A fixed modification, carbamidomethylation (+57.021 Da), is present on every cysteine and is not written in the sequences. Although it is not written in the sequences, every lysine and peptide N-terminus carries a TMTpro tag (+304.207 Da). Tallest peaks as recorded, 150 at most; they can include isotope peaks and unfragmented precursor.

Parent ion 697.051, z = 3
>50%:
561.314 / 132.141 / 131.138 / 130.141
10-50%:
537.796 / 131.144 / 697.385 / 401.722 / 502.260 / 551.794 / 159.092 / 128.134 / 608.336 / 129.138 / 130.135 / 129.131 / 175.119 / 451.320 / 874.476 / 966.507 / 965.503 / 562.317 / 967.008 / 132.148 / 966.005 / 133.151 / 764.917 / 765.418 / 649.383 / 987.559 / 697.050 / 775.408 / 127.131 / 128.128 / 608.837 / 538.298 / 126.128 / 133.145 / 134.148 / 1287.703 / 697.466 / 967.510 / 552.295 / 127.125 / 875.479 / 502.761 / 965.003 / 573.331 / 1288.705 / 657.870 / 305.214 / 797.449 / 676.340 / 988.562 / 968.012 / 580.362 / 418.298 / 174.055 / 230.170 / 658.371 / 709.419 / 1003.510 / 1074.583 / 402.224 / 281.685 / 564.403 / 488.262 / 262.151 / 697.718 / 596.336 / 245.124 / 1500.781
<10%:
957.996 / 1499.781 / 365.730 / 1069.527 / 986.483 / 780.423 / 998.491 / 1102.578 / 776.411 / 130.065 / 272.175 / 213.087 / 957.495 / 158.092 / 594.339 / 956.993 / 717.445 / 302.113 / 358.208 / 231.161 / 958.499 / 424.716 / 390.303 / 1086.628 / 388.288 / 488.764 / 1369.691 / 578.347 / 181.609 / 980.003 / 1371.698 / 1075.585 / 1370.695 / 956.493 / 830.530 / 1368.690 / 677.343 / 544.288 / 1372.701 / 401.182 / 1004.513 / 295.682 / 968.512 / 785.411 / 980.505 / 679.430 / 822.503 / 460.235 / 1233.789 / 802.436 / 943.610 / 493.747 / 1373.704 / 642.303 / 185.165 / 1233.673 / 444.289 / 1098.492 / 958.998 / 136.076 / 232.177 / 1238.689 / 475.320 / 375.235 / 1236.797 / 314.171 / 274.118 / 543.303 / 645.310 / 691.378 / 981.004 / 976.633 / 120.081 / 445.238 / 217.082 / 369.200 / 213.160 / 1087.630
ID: REPDSNVIVVDWLSR
Certainty: near certain
Not ruled out: none in contention
Mods: only the fixed ones
Bonds covered: 13 of 14
Ions assigned:
- y1, 175.119
- y2, 262.151
- y3, 375.235
- y4, 561.314
- y5, 676.340
- y6, 775.408
- y7, 874.476
- y8, 987.559
- y9, 1086.628
- y11, 1287.703
- y13, 1499.781
- b1²⁺, 231.161
- b2²⁺, 295.682
- b4, 802.436
- b4²⁺, 401.722
- b5²⁺, 445.238
- b6, 1003.510
- b6²⁺, 502.260
- b7, 1102.578
- b7²⁺, 551.794
- b8²⁺, 608.336
- b9²⁺, 657.870
- b11²⁺, 764.917
- y1-NH3, 158.092
- y2-NH3, 245.124
- y3-NH3, 358.208
- y4-H2O, 543.303
- y4-NH3, 544.288
- b2-NH3, 573.331
- b4-NH3, 785.411
- b6-NH3, 986.483
- b6-NH3²⁺, 493.747
- a7, 1074.583
- prec-NH3³⁺, 691.378
- prec³⁺, 697.050
- internal VI-CO, 185.165
- internal PD, 213.087
- internal VI, 213.160
- internal DW-CO, 274.118
- internal DW, 302.113
- internal VVD, 314.171
- internal VDW, 401.182
- W immonium, 159.092
- cleaved tag, 305.214
- reporter, 126.128
- reporter, 127.125
- reporter, 127.131
- reporter, 128.128
- reporter, 128.134
- reporter, 129.131
- reporter, 129.138
- reporter, 130.135
- reporter, 130.141
- reporter, 131.138
- reporter, 131.144
- reporter, 132.141
- reporter, 132.148
- reporter, 133.145
- reporter, 133.151
- reporter, 134.148
- b4²⁺ iso1, 402.224
- b6²⁺ iso1, 502.761
- b7²⁺ iso1, 552.295
- y4 iso1, 562.317
- b8²⁺ iso1, 608.837
- b9²⁺ iso1, 658.371
- y5 iso1, 677.343
- prec³⁺ iso1, 697.385
- prec³⁺ iso2, 697.718
- b11²⁺ iso1, 765.418
- y6 iso1, 776.411
- y7 iso1, 875.479
- y8 iso1, 988.562
- b6 iso1, 1004.513
- a7 iso1, 1075.585
- y9 iso1, 1087.630
- y11 iso1, 1288.705
- y13 iso1, 1500.781

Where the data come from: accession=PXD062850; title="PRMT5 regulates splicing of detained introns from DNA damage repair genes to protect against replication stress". Species sampled: Homo sapiens. Sample conditions: material: Merkel cell carcinoma cells. Protein digestion was performed with trypsin. The measurements used Orbitrap Eclipse as the mass spectrometer and HCD for fragmentation.